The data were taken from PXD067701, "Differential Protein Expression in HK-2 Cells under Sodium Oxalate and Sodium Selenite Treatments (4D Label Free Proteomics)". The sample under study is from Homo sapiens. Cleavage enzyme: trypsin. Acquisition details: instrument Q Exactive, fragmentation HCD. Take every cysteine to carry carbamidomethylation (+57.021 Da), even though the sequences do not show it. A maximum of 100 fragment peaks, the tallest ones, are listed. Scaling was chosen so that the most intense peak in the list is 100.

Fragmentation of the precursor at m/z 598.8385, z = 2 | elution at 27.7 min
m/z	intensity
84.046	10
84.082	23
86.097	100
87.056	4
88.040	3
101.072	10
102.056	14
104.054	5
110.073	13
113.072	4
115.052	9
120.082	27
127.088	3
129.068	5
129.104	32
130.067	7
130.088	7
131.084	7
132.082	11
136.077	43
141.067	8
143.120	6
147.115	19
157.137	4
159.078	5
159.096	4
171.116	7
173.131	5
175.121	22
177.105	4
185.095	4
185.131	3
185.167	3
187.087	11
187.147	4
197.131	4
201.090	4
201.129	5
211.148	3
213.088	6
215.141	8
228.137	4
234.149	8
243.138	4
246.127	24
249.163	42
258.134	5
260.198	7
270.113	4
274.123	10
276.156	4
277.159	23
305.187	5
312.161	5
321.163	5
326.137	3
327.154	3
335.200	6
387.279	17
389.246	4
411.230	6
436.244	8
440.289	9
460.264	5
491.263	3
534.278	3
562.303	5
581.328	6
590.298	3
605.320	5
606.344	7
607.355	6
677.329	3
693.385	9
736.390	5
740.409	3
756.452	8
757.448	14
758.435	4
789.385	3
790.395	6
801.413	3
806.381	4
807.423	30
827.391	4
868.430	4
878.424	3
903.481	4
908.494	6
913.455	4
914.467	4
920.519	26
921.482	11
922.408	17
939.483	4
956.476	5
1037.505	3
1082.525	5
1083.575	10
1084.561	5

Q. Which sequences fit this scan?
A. IYLNSGLTSTK 0.99

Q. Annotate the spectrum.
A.
imm. K-NH3: 84.08
imm. L/I: 86.10
imm. N: 87.06
y1-H2O: 129.10
y1-NH3: 130.09
imm. Y: 136.08
y1: 147.12
a2: 249.16
b2: 277.16
y3: 335.20
y4: 436.24
y6: 606.34
y7: 693.39
y8-NH3: 790.40
y8: 807.42
y9-NH3: 903.48
y9: 920.52
y10: 1083.58

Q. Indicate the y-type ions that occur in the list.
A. y1, y3, y4, y6, y7, y8, y9 and y10.

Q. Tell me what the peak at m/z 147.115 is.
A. The annotation at m/z 147.115 is y1, which stands for the last residue (K), charge 1+.

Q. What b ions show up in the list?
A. b2.